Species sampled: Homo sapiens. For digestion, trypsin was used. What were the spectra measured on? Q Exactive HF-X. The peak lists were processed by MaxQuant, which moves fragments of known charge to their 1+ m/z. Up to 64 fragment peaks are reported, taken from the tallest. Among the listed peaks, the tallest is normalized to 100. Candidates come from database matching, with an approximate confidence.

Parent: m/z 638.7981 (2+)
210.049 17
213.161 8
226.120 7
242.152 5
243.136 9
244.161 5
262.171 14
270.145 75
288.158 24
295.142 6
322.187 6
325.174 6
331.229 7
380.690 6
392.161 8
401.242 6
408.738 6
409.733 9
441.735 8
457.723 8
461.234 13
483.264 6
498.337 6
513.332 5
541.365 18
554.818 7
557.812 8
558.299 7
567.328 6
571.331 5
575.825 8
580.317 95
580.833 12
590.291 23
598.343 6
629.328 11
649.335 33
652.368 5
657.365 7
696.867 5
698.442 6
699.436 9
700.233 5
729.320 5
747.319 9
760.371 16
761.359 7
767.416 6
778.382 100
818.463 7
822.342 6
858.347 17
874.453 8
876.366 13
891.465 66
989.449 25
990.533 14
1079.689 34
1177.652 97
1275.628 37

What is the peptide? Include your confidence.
{"TSVIES[Phospho]PSTNR[Label:13C(6)]": "99%"}

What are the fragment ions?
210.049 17 ?
213.161 8 int(VI)
226.120 7 ?
242.152 5 ?
243.136 9 int(IE)
244.161 5 ?
262.171 14 ?
270.145 75 b3-H2O
288.158 24 b3
295.142 6 ?
322.187 6 ?
325.174 6 y6-H3PO4++
331.229 7 ?
380.690 6 ?
392.161 8 ?
401.242 6 b4
408.738 6 ?
409.733 9 ?
441.735 8 ?
457.723 8 ?
461.234 13 ?
483.264 6 y4
498.337 6 ?
513.332 5 ?
541.365 18 ?
554.818 7 ?
557.812 8 ?
558.299 7 ?
567.328 6 ?
571.331 5 ?
575.825 8 ?
580.317 95 y5
580.833 12 ?
590.291 23 ?
598.343 6 ?
629.328 11 ?
649.335 33 y6-H3PO4
652.368 5 ?
657.365 7 ?
696.867 5 ?
698.442 6 ?
699.436 9 ?
700.233 5 ?
729.320 5 ?
747.319 9 y6
760.371 16 ?
761.359 7 ?
767.416 6 ?
778.382 100 y7-H3PO4
818.463 7 ?
822.342 6 ?
858.347 17 y7-H2O
874.453 8 ?
876.366 13 y7
891.465 66 y8-H3PO4
989.449 25 y8
990.533 14 y9-H3PO4
1079.689 34 ?
1177.652 97 ?
1275.628 37 ?

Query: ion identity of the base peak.
m/z 778.382 is assigned as y7-H3PO4, that is, the last 7 residues (ESPSTNR), charge 1+ after loss of phosphoric acid.